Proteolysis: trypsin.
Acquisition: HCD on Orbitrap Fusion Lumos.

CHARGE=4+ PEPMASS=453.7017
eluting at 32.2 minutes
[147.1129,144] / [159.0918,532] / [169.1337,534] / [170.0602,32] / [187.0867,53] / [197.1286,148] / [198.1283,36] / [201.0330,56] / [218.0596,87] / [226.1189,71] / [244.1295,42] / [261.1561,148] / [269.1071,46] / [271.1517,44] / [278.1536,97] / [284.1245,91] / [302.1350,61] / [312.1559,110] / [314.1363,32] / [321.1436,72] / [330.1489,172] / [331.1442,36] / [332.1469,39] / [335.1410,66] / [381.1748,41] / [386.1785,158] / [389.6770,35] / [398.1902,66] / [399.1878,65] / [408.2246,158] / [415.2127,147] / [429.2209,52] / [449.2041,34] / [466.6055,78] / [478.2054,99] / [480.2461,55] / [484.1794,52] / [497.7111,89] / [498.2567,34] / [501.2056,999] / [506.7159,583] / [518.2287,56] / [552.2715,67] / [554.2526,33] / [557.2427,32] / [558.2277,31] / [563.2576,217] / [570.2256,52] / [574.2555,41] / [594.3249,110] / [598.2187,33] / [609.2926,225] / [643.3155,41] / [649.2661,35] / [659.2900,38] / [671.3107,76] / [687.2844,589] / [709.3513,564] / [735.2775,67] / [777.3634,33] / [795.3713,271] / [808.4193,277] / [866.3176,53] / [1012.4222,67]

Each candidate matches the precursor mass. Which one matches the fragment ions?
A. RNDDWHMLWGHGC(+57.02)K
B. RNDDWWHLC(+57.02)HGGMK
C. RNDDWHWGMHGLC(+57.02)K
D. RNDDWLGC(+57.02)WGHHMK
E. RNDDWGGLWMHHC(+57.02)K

Result: D, RNDDWLGC(+57.02)WGHHMK.

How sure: 99%
Fragment ions:
* 147.1129 = y1
* 159.0918 = Imm-W
* 218.0596 = int GC(+57.02)
* 269.1071 = int HM
* 271.1517 = b2
* 278.1536 = y2
* 331.1442 = int LGC(+57.02)
* 332.1469 = int GHH
* 335.1410 = b5-H2O++
* 386.1785 = b3
* 389.6770 = y6-NH3++
* 398.1902 = y6++
* 415.2127 = y3
* 449.2041 = p-H2O++++
* 478.2054 = y7++
* 484.1794 = b4-NH3
* 501.2056 = b4
* 506.7159 = y8++
* 518.2287 = int WGHH
* 552.2715 = y4
* 563.2576 = y9++
* 609.2926 = y5
* 659.2900 = a5
* 687.2844 = b5
* 795.3713 = y6
* 1012.4222 = y8